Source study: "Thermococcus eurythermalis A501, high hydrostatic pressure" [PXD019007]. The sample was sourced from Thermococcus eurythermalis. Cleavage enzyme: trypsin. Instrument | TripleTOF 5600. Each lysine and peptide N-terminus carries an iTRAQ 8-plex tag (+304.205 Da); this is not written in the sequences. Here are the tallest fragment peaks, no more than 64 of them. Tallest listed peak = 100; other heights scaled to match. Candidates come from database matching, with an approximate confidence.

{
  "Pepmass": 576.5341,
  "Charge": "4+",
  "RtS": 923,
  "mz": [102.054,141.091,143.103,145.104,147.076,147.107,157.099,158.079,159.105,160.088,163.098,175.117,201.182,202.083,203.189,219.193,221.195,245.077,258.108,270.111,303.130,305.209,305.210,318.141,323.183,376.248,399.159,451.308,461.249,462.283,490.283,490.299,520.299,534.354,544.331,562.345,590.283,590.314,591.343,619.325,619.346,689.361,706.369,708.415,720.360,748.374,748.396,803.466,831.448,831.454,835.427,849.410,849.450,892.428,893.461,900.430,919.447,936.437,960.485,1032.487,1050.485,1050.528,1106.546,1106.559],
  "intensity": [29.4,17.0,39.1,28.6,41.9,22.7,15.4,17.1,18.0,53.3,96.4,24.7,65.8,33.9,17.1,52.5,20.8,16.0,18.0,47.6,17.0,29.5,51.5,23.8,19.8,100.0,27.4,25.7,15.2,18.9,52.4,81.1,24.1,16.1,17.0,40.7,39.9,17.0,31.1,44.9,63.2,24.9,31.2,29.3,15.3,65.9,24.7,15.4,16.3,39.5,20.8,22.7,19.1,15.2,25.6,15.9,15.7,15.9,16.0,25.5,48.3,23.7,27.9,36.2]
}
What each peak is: 102.05 = imm. E | 147.08 = y2 | 258.11 = y3-H2O | 303.13 = int. TSN | 305.21 = cleaved tag | 376.25 = b1 | 591.34 = a3 | 708.42 = y4 | 748.37 = b4 | 831.45 = int. PGDEK | 960.49 = int. PGDEKE | 1032.49 = b7-H2O | 1106.56 = y8
Peptide call: ANEETSNFPGDEKEGA (0.99)
PTMs: only the fixed ones; Monoisotopic mass: 2302.1175 Da; Bond coverage: 5 of 15; Protein: GlcNAc transferase (TEU_01715, A0A097QRS9); Location: 329-344